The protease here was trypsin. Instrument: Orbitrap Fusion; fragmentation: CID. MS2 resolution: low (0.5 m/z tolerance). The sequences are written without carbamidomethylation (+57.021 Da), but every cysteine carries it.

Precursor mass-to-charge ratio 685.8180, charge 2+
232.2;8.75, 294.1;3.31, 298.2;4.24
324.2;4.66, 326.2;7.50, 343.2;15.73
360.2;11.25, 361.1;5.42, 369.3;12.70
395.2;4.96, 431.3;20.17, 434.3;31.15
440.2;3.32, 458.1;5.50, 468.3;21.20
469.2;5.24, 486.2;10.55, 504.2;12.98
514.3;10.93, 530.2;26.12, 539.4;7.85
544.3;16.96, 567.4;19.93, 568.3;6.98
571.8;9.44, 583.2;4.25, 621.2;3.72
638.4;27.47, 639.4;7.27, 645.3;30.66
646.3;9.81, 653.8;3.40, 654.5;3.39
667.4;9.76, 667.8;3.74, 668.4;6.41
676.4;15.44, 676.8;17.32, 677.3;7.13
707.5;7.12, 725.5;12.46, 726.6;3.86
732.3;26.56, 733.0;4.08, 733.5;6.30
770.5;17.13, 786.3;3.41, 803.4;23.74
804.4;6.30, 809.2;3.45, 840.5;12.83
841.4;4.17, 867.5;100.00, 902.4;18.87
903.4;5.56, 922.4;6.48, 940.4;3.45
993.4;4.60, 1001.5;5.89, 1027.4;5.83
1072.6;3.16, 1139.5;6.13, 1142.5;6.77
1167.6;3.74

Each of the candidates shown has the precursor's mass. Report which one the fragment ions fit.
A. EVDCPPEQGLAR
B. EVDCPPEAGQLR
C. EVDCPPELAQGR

Option C: EVDCPPELAQGR.

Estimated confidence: 0.99
Peaks accounted for: y2 232.2 | y3 360.2 | y4 431.3 | y5 544.3 | y7 770.5 | y8 867.5 | y8++ 434.3 | y9 1027.4 | y9++ 514.3 | y10 1142.5 | y10++ 571.8 | b4 504.2 | b8 940.4 | b10 1139.5 | y3-NH3 343.2 | b3-H2O 326.2 | b4-H2O 486.2 | b5-H2O 583.2 | b7-H2O 809.2 | b8-H2O 922.4 | b9-H2O 993.4 | parent-H2O++ 676.8